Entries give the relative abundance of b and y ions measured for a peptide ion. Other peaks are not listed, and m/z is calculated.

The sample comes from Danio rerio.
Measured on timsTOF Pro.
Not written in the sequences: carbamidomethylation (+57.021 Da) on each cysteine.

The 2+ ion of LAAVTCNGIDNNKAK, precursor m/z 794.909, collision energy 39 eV
218.150 16 y2
256.166 100 b3
346.245 21 y3
355.234 33 b4
456.282 30 b5
460.288 40 y4
574.331 58 y5
616.312 4 b6
689.358 16 y6
730.355 17 b7
787.377 10 b8
802.442 19 y7
859.463 18 y8
900.461 22 b9
973.506 4 y9
1015.488 9 b10
1133.537 5 y10
1234.584 23 y11
1333.653 15 y12

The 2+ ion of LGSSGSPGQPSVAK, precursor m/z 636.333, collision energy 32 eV
258.145 33 b3
317.218 7 y3
345.177 52 b4
402.198 29 b5
489.230 43 b6
501.303 94 y5
629.362 21 y6
686.383 21 y7
771.363 11 b9
783.436 100 y8
870.468 35 y9
927.489 30 y10
1014.521 21 y11
1158.575 10 y13

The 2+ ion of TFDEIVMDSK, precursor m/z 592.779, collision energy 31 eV
234.145 22 y2
249.123 46 b2
349.172 96 y3
364.150 38 b3
480.212 78 y4
493.193 40 b4
579.281 100 y5
606.277 30 b5
692.365 23 y6
821.407 23 y7
936.434 71 y8
1083.503 14 y9

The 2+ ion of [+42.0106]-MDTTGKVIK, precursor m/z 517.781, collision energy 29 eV
260.197 33 y2
289.085 25 b2
359.265 27 y3
390.133 24 b3
487.360 17 y4
491.181 8 b4
544.382 54 y5
548.202 15 b5
645.429 86 y6
676.297 14 b6
746.477 16 y7
775.365 48 b7
861.504 100 y8
888.450 13 b8

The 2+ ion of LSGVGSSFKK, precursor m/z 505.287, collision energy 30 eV
275.208 29 y2
357.213 49 b4
422.276 62 y3
509.308 51 y4
596.340 54 y5
653.362 80 y6
752.430 12 y7
809.452 88 y8
896.484 100 y9

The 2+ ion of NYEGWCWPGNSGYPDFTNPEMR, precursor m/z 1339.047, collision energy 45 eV
278.114 42 b2
306.159 36 y2
407.156 31 b3
435.202 9 y3
464.178 55 b4
532.255 100 y4
646.298 43 y5
650.257 39 b5
747.345 23 y6
810.288 59 b6
894.414 23 y7
996.367 23 b7
1106.494 35 y9
1413.610 30 y12

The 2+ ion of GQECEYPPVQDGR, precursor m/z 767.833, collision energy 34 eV
315.130 29 b3
347.167 17 y3
475.161 33 b4
475.226 33 y4
574.294 12 y5
604.203 29 b5
671.347 29 y6
767.266 26 b6
768.400 100 y7
864.319 6 b7
931.463 37 y8
1060.440 18 b9
1060.506 19 y9
1220.536 32 y10

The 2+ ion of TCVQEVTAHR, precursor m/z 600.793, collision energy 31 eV
262.086 56 b2
312.178 41 y2
361.154 30 b3
383.215 34 y3
484.263 31 y4
489.213 70 b4
583.331 100 y5
618.255 55 b5
712.374 63 y6
840.432 46 y7
939.501 15 y8
1026.467 14 b9

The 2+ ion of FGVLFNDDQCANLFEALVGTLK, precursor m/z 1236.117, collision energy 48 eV
205.097 41 b2
260.197 49 y2
304.166 100 b3
361.245 46 y3
417.250 11 b4
418.266 56 y4
517.334 57 y5
564.318 80 b5
630.419 54 y6
678.361 29 b6
701.456 28 y7
793.388 11 b7
830.498 39 y8
908.415 16 b8
977.567 11 y9
1036.473 16 b9
1090.651 48 y10
1196.504 46 b10
1204.694 66 y11
1267.541 11 b11
1275.731 27 y12
1381.584 35 b12
1435.761 23 y13
1641.737 42 b14

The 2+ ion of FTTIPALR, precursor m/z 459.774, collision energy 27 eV
249.123 8 b2
350.171 14 b3
359.240 21 y3
456.293 100 y4
560.308 4 b5
569.377 6 y5
670.425 26 y6
771.472 3 y7

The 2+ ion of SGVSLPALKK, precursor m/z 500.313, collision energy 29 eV
244.129 3 b3
275.208 9 y2
331.161 4 b4
388.292 16 y3
444.245 5 b5
459.329 9 y4
556.382 100 y5
612.335 3 b7
669.466 20 y6
725.419 2 b8
756.498 51 y7
853.514 2 b9
855.566 7 y8
912.588 3 y9